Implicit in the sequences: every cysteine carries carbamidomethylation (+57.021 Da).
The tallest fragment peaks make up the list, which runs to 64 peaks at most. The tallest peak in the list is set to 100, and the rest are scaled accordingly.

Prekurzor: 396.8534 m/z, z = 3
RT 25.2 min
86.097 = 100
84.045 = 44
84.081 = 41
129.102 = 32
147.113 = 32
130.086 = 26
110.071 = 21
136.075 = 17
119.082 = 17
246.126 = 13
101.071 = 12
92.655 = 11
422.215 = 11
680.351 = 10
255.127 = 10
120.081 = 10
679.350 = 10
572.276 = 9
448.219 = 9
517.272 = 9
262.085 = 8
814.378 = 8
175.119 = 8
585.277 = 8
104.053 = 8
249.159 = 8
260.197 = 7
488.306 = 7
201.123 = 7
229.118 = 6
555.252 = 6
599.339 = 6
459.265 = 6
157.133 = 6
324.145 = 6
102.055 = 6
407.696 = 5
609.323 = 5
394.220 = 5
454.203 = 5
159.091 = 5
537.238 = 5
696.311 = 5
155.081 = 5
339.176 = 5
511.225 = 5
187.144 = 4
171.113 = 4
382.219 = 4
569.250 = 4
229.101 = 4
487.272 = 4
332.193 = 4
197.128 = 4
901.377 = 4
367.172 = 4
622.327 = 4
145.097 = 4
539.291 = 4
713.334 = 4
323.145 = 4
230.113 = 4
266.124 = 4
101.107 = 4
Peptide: TCITQHWDK, probability 0.99
Modifications: only the fixed ones; Elemental formula: C51H77N15O16S; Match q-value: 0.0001; Neutral mass: 1187.538 Da; Order not shown by the fragments: T1-C2, W7-D8
What each peak is:
ion	m/z
y1	147.113
y3	448.219
y4	585.277
y5	713.334
y6	814.378
y6(2+)	407.696
b2	262.085
y1-H2O	129.102
y1-NH3	130.086
y5-NH3	696.311
int(TQH)	367.172
Q-NH3 immonium	84.045
K-NH3 immonium	84.081
L/I immonium	86.097
Q immonium	101.071
K immonium	101.107
H immonium	110.071
W immonium	159.091

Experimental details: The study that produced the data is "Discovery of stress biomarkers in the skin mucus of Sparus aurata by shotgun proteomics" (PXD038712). Taxon: Sparus aurata. Recorded for this sample: material: skin mucus; treatment: hypoxia. Protein cleavage by trypsin. Acquisition was done on Q Exactive.